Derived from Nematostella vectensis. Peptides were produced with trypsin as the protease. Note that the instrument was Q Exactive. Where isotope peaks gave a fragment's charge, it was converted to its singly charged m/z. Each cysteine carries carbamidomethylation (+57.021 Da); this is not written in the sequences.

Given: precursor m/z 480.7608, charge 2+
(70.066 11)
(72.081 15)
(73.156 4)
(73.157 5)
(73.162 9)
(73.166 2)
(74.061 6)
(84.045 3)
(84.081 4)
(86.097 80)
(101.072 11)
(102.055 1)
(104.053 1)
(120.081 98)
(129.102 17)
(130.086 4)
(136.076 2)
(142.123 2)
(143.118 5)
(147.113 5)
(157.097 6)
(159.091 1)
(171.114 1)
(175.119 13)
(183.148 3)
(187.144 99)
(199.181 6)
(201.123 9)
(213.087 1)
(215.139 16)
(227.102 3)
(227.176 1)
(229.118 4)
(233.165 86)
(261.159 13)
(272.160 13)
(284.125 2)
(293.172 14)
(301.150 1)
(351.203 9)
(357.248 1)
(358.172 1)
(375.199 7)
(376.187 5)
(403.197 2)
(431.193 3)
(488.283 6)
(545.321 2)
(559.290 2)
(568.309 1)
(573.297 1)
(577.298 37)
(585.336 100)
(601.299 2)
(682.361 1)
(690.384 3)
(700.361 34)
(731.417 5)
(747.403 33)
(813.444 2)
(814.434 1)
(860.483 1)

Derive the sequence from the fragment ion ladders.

Precursor at m/z 480.7608 and 2+, hence neutral mass 959.507 Da.

With water plus a proton (19.018) as the starting point, the y ladder from the C-terminus reads:
y1 175.119: +156.101 = R
y3 375.199: +200.080 = tentatively A + E, order unknown
y4 488.283: +113.084 = L/I
y5 585.336: +97.053 = P
y6 700.361: +115.025 = D
y7 813.444: +113.083 = L/I
From: last y ion; to: whole peptide (MH+); difference: 147.07 = F

b series, read from the N-terminus, beginning at a proton (1.007):
b2 261.159: +260.152 = tentatively F + L/I, order unknown
b3 376.187: +115.028 = D

Together the steps give FLDPL[200.080 Da]R, with each open stretch written as its mass. Leu and Ile weigh the same, so both are written L.

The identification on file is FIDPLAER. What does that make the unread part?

Gap 200.080 -> AE (200.080)
The peptide's calculated mass is 959.508 Da.

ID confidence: 99%
Identified fragments:
y(1) +R	175.119
y(3) +AE	375.199
y(4) +L	488.283
y(5) +P	585.336
y(5)++	293.172
y(6) +D	700.361
y(7) +I	813.444
b(2) +FI	261.159
b(3) +D	376.187
b(5)-H2O	568.309
a(2)	233.165
ID-CO internal	201.123
DP internal	213.087
ID internal	229.118
immonium P	70.066
immonium E-H2O	84.045
immonium L/I	86.097
immonium E	102.055
immonium F	120.081